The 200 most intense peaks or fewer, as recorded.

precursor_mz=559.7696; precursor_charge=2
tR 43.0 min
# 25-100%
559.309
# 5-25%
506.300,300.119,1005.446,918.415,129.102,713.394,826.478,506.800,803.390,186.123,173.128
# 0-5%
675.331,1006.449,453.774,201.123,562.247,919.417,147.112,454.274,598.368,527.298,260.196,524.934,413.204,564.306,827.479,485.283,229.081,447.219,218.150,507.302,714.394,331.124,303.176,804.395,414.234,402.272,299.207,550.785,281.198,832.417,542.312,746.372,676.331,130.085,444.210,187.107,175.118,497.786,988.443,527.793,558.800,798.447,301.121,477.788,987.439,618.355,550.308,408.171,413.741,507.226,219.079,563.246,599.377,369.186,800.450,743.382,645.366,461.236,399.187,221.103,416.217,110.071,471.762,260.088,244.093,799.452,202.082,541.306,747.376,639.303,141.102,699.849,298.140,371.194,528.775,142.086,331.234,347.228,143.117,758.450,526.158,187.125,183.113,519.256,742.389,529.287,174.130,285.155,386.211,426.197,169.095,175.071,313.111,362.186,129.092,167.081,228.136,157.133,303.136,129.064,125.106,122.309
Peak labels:
- 147.112: y1+
- 218.150: y2+
- 447.219: y4+
- 562.247: y5+
- 675.331: y6+
- 746.372: y7+
- 803.390: y8+
- 918.415: y9+
- 1005.446: y10+
- 201.123: b2+
- 444.210: b5+
- 129.102: y1-H2O+
- 130.085: y1-NH3+
- 987.439: y10-H2O+
- 183.113: b2-H2O+
- 298.140: b3-H2O+
- 426.197: b5-H2O+
- 173.128: a2+
- 244.093: DGA internal
- 260.088: SDG internal
- 331.124: SDGA internal
- 174.130: a2+ isotope
- 563.246: y5+ isotope
- 676.331: y6+ isotope
- 747.376: y7+ isotope
- 804.395: y8+ isotope
- 919.417: y9+ isotope
- 988.443: y10-H2O+ isotope
- 1006.449: y10+ isotope
Proposed peptides:
1) ISDGAIDNDAK	almost certain, 99%
Chemical formula: C45H75N13O20; Precursor error: -0.4 ppm; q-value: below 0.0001; Protein match: Putative selenate reductase, YgfK subunit (CLOSTASPAR_03229, C0D1U0); Position in protein: 584-594; Protein's organism: [Clostridium] asparagiforme; Precursor neutral mass: 1117.525 Da

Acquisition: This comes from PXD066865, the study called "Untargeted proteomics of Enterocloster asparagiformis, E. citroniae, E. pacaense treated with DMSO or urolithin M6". The sample: material: cell lysate; treatment: vehicle (DMSO); time: 4 h. Digestion protease: trypsin. The instrument was Orbitrap Fusion.